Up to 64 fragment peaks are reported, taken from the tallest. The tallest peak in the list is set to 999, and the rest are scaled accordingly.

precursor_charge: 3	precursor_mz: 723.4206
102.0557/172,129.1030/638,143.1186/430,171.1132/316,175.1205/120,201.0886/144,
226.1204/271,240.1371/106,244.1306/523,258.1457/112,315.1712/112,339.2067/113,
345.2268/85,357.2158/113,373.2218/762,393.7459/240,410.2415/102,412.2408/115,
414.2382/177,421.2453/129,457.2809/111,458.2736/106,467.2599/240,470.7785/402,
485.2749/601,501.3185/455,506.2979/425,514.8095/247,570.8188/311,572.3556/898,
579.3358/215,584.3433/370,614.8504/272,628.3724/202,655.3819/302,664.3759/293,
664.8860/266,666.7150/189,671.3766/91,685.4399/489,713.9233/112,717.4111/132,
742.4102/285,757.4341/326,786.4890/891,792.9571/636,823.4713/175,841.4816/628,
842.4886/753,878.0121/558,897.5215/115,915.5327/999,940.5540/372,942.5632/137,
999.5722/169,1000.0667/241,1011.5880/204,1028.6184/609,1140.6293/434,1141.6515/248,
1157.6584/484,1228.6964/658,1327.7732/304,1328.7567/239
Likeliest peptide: GIDKAVASVVAELETLAKPTR, 0.99
PTMs: none; Chemical formula: C95H166N26O31; Calculated monoisotopic mass: 2167.2212 Da; Mass error: +8.6 ppm; Explained intensity: 87%; Backbone bonds with an ion: 18 of 20; Neutral mass: 2167.240 Da; Order not shown by the fragments: G1-I2, P19-T20
Matched peaks: [(175.12, "y1"), (373.22, "y3"), (501.32, "y4"), (572.36, "y5"), (685.44, "y6"), (786.49, "y7"), (393.75, "y7^2"), (915.53, "y8"), (458.27, "y8^2"), (1028.62, "y9"), (514.81, "y9^2"), (1157.66, "y10"), (579.34, "y10^2"), (1228.70, "y11"), (614.85, "y11^2"), (1327.77, "y12"), (713.92, "y13^2"), (757.43, "y14^2"), (792.96, "y15^2"), (842.49, "y16^2"), (878.01, "y17^2"), (628.37, "y18^3"), (999.57, "y19^2"), (666.72, "y19^3"), (171.11, "b2"), (414.24, "b4"), (485.27, "b5"), (584.34, "b6"), (655.38, "b7"), (742.41, "b8"), (841.48, "b9"), (421.25, "b9^2"), (940.55, "b10"), (470.78, "b10^2"), (1011.59, "b11"), (506.30, "b11^2"), (1140.63, "b12"), (570.82, "b12^2"), (897.52, "y8-H2O"), (467.26, "b5-H2O"), (823.47, "b9-H2O"), (412.24, "b9-H2O^2"), (143.12, "a2"), (258.15, "a3"), (457.28, "a5"), (717.41, "precursor-H2O^3"), (201.09, "internal-AE"), (244.13, "internal-DK"), (357.22, "internal-IDK"), (102.06, "imm. E"), (1000.07, "y19^2 iso1")]

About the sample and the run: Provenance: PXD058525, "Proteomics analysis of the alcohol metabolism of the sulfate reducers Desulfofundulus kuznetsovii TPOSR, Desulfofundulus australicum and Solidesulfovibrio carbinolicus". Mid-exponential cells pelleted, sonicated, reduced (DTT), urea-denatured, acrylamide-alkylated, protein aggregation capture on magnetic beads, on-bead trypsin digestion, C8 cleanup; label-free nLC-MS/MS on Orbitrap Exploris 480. Conditions of this sample: material: cells; genotype: wild type; treatment: electron donor: ethanol; dose: 20 mM; medium: sulfate basal medium with cobalt and vitamin B12; time: mid-exponential phase. Proteins were digested with trypsin. The peptide ions were fragmented by HCD; the mass spectrometer was Orbitrap Exploris 480.